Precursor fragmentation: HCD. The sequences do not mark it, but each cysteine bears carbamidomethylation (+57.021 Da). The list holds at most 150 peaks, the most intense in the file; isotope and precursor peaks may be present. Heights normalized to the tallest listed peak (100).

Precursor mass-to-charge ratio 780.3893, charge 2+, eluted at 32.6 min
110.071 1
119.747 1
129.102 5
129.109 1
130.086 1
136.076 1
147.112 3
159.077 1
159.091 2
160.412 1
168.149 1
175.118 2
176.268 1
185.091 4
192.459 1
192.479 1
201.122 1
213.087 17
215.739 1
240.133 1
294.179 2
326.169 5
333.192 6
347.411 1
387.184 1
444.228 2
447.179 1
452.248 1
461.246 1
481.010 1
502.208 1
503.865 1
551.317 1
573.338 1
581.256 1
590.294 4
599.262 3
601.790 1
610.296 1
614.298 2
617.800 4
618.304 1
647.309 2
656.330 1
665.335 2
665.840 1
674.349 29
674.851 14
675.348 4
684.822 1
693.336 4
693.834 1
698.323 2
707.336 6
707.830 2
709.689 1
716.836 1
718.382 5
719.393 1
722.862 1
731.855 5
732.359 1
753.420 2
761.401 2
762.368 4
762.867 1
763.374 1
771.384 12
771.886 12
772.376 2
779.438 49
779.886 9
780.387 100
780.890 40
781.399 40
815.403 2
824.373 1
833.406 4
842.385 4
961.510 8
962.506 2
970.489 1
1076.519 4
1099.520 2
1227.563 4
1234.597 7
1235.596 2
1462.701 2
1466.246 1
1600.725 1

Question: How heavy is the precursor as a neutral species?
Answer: First m/z − 1.00728, then × 2: 1558.764 Da.

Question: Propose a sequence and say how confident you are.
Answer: PDLGTDKDKEQWK [very high]

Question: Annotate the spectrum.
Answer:
129.102	y1-H2O
130.086	y1-NH3
147.112	y1
159.077	internal-GT
159.091	immonium W
185.091	a2
213.087	b2
326.169	b3
333.192	y2
387.184	internal-DLGT
444.228	y3-NH3
461.246	y3
581.256	b6-H2O
590.294	y4
599.262	b6
614.298	b11++
617.800	y10++
618.304	y10++ isotope
665.335	y11-H2O++
665.840	y11-H2O++ isotope
674.349	y11++
674.851	y11++ isotope
675.348	y11++ 2nd isotope
698.323	b12-H2O++
707.336	b12++
718.382	y5
722.862	y12-H2O++
731.855	y12++
732.359	y12++ isotope
771.384	p-H2O++
771.886	p-H2O++ isotope
780.387	p++
780.890	p++ isotope
815.403	y6-H2O
824.373	b8-H2O
833.406	y6
842.385	b8
961.510	y7
962.506	y7 isotope
970.489	b9
1076.519	y8
1099.520	b10
1227.563	b11
1234.597	y10
1235.596	y10 isotope
1462.701	y12

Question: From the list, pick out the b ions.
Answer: b2, b3, b6, b8, b9, b10, b11 and b12.

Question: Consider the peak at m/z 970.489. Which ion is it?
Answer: Ion b9 is the peak at m/z 970.489: the first 9 residues (PDLGTDKDK), charge 1+.